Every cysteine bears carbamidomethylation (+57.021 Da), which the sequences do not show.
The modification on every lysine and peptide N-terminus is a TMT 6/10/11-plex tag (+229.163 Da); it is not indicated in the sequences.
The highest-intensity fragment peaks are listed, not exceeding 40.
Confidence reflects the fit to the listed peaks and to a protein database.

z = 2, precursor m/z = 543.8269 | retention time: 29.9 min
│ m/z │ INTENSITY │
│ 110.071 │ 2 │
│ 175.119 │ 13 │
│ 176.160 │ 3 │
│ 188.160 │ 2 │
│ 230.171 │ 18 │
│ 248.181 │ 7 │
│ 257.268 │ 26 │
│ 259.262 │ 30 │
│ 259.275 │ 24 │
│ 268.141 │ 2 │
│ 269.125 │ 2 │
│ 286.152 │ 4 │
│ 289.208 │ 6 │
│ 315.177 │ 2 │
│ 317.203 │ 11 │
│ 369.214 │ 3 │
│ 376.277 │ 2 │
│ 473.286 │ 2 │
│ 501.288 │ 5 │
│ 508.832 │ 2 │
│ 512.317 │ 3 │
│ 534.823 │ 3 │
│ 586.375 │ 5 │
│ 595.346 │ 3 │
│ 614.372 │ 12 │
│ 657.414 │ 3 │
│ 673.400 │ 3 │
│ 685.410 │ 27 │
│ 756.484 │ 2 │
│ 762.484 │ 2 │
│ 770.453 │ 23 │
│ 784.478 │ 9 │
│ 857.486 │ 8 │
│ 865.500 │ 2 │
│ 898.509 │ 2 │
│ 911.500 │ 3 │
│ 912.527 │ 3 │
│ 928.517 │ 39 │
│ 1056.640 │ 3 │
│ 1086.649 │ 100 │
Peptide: SPSLAVQR 99%
Modifications: only the fixed ones; Formula: C44[13C]4H84N13[15N]O14; Bond coverage: 7 of 7; Protein: Probable hydrolase YhcX (yhcX, P54608); Taxon: Bacillus subtilis; Observed mass: 1085.639 Da
Labelled peaks:
parent	1086.649
b5	685.410
y7	770.453
whole tag	230.171
y1	175.119
b4	614.372
b1	317.203
b6	784.478
a1	289.208
a4	586.375
b3	501.288
y2-NH3	286.152
internal PSLA	369.214
a5	657.414
y6	673.400
parent-H2O(2+)	534.823
a6	756.484
y4	473.286

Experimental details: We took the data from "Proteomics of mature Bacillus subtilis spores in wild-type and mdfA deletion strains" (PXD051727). The material is from Bacillus subtilis PY79. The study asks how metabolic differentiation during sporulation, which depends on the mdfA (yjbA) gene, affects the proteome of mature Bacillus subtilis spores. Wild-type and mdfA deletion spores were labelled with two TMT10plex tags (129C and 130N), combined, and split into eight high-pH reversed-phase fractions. Experimental condition: strain: PY79; material: mature spores; extract: high pH reversed-phase peptide fraction; fraction: 6. The protein sample was treated with trypsin for digestion. Instrument of acquisition: Orbitrap Fusion.